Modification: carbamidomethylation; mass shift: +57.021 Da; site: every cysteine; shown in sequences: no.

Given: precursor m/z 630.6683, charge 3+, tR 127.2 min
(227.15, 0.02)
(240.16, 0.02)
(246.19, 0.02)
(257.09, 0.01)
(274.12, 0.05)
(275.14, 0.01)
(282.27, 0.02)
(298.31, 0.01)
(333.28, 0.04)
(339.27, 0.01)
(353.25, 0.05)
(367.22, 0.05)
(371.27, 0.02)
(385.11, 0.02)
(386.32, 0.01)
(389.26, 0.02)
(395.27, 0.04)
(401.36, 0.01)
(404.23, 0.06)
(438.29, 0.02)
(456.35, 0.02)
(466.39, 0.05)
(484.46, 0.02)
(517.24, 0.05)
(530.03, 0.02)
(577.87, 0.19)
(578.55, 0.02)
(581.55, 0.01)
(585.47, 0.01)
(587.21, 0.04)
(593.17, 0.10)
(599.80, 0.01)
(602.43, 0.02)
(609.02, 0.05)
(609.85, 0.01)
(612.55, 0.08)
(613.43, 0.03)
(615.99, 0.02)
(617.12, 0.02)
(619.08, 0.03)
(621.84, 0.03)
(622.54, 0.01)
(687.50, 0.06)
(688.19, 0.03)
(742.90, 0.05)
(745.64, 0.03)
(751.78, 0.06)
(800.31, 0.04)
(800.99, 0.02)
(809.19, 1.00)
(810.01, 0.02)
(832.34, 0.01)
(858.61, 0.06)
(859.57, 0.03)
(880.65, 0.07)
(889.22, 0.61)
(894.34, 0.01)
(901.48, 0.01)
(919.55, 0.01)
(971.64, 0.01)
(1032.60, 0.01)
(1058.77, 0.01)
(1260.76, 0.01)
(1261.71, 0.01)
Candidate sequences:
1) ICDQISDSILDEILKK [confident]
Modifications: only the fixed ones
Molecular formula: C81H140N20O29S
Intensity explained: 58%
Residues the ladder does not order: I5-D7, S8-I9, D11-K16
Annotated peaks:
- y14++, 809.19
- y15++, 889.22
- y15+++, 593.17
- y7, 858.61
- y12++, 687.50
- b4, 517.24
- b2, 274.12
- y6, 745.64
- y7 13C, 859.57
- y9++, 530.03
- y10-H2O++, 578.55
- b3, 389.26
- y4-NH3, 484.46

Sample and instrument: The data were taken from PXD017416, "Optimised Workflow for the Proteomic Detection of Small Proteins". In terms of species, the sample is from Bacillus subtilis subsp. subtilis str. 168. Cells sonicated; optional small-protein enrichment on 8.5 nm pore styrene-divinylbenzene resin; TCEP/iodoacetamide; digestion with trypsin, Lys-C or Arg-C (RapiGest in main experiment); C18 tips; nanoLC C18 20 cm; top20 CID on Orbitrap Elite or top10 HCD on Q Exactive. Recorded for this sample: strain: 168 trp+; material: cells; extract: Lys-C digest; method: LTQ Orbitrap Elite, CID. Peptides were produced with trypsin as the protease. These are CID spectra. The fragment scans are low resolution (about ±0.5 m/z).